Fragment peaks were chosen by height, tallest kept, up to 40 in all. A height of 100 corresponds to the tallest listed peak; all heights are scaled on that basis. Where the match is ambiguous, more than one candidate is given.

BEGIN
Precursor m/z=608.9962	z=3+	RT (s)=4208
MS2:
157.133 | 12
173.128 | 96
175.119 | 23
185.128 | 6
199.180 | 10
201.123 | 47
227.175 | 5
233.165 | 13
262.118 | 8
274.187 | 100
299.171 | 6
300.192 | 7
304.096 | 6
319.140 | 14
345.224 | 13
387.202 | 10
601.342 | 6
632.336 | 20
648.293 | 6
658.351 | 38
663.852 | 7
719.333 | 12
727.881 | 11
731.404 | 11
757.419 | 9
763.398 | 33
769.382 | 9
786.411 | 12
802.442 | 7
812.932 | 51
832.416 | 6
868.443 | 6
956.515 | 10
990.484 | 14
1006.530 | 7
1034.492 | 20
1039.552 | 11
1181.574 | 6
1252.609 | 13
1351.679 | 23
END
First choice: TVVAQMRPANPSALDVR
Estimated confidence: 0.99
Elemental formula: C77H133N25O24S
Monoisotopic mass: 1823.9676 Da
Species: Ruegeria pomeroyi
Observed mass: 1823.967 Da
Residues whose order the peaks leave open: T1-V2, M6-R7, P8-N10, P11-D15
Fragment assignments: AL-CO internal = 157.133, a2 = 173.128, y1 = 175.119, AL internal = 185.128, b2 = 201.123, y2 = 274.187, VAQ internal = 299.171, b3 = 300.192, y12++ = 663.852, y13++ = 727.881, y7 = 757.419, y14++ = 763.398, y15++ = 812.932, y10 = 1039.552
Likely co-fragmented peptide: FNGLQPTDGLR (2+, m/z 609.32): b2 = 262.118, b3 = 319.140, y3 = 345.224, y6 = 658.351, y7 = 786.411, y9 = 956.515

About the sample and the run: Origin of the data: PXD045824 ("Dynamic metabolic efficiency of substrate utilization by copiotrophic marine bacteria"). The study's record names Alteromonas macleodii and Ruegeria pomeroyi DSS-3. The proteins had been digested by trypsin. Instrument of acquisition: Orbitrap Fusion.